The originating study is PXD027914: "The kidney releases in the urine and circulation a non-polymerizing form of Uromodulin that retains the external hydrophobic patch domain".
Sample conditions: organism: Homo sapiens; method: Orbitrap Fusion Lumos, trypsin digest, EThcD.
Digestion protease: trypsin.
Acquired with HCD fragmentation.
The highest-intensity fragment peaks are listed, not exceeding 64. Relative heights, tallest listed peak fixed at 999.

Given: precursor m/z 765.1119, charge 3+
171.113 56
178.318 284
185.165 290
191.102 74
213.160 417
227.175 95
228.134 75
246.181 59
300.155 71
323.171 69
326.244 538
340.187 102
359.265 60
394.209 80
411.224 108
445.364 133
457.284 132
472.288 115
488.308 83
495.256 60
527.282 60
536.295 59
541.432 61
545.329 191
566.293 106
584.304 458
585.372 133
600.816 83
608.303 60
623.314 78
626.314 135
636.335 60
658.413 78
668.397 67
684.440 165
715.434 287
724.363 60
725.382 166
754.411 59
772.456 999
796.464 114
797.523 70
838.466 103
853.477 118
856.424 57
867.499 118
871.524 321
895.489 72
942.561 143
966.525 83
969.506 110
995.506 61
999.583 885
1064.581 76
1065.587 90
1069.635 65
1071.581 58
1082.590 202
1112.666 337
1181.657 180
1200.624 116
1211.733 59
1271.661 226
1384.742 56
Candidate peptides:
* VILMPLEASQVIGAVGGIGEIVK | 0.99
Elemental formula: C104H181N25O30S | Precursor error: +0.5 ppm | Intensity explained: 63% | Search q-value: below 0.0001 | Precursor neutral mass: 2292.314 Da
Fragment matches:
171.113,internal-IG
185.165,a2
213.160,b2
227.175,internal-IL
228.134,internal-QV
246.181,y2
300.155,internal-IGE
326.244,b3
340.187,internal-PLE
359.265,y3
411.224,internal-PLEA
457.284,b4
488.308,y4
545.329,y5
626.314,internal-PLEASQ
658.413,y6
715.434,y7
772.456,y8
796.464,b7
867.499,b8
871.524,y9
942.561,y10
999.583,y11
1064.581,b10-H2O
1065.587,b10-H2O isotope
1082.590,b10
1112.666,y12
1181.657,b11
1211.733,y13